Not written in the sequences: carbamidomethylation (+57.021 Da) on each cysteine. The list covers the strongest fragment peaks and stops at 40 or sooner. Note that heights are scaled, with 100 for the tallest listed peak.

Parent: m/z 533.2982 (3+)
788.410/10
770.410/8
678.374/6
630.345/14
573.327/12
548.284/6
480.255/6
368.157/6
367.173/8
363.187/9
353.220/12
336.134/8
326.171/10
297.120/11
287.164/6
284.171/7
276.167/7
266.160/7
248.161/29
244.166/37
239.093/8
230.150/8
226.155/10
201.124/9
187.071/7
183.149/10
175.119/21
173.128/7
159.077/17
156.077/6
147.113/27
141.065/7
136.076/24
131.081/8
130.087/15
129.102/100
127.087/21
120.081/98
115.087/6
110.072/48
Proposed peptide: KLMYHSEPLAAIPK
Confidence: 60%
Competing matches: something else (confidence 40%)
Observed mass: 1596.873 Da
Fragment ions: 110.072: immonium H; 129.102: y1-H2O; 130.087: y1-NH3; 136.076: immonium Y; 147.113: y1; 226.155: y2-H2O; 244.166: y2; 353.220: int. PLAA

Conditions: The sample was sourced from Dreissena polymorpha. The peptides come from proteins digested with trypsin. MS instrument: Q Exactive.